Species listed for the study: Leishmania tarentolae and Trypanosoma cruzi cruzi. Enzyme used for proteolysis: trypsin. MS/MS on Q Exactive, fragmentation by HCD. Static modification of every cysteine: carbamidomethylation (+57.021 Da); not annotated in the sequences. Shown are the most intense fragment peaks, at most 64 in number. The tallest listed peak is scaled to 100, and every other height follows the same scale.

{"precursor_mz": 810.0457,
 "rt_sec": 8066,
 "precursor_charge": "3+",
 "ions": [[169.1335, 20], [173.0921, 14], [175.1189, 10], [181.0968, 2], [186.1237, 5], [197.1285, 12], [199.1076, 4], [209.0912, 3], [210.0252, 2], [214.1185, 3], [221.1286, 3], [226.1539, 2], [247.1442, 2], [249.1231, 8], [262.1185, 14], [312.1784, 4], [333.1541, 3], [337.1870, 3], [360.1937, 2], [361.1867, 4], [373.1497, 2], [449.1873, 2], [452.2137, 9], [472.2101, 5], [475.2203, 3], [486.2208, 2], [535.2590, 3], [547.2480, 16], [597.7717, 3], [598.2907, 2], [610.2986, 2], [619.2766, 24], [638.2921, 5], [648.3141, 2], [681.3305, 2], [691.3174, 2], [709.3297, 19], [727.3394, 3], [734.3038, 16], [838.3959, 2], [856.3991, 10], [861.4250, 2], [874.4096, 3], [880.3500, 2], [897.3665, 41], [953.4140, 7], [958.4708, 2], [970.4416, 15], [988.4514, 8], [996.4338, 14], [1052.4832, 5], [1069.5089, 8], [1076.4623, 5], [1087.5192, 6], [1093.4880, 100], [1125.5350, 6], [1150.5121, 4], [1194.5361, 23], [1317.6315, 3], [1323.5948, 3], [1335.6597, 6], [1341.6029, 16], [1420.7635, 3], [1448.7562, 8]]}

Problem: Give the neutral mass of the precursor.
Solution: The value is 2427.115 Da, the product of (m/z − 1.00728) and 3.

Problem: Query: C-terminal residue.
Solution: Arginine, written R.

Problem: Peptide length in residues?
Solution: It contains 19 residues.

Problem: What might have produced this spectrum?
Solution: EPKDWAFNVFTPVYDFCHR
Confidence in the match: confident, 99%

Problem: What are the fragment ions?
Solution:
169.1335  int. PV-CO
175.1189  y1
186.1237  int. NV-CO
197.1285  int. PV
199.1076  a2
209.0912  b2-H2O
214.1185  int. NV
221.1286  int. FT-CO
226.1539  int. PK
247.1442  int. VF
249.1231  int. FT
262.1185  int. FN
312.1784  y2
333.1541  int. AFN
337.1870  b3-H2O
360.1937  int. PVY
361.1867  int. FNV
373.1497  int. DWA
449.1873  y6++
452.2137  b4-H2O
472.2101  y3
475.2203  int. PVYD
486.2208  b8-NH3++
535.2590  b9-H2O++
547.2480  y8++
597.7717  y9++
619.2766  y4
638.2921  b5-H2O
709.3297  b6-H2O
727.3394  b6
734.3038  y5
856.3991  b7-H2O
874.4096  b7
897.3665  y6
970.4416  b8-H2O
988.4514  b8
996.4338  y7
1069.5089  b9-H2O
1076.4623  y8-NH3
1087.5192  b9
1093.4880  y8
1194.5361  y9
1317.6315  b11-H2O
1323.5948  y10-H2O
1341.6029  y10

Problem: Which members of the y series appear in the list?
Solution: y1, y2, y3, y4, y5, y6, y7, y8, y9 and y10.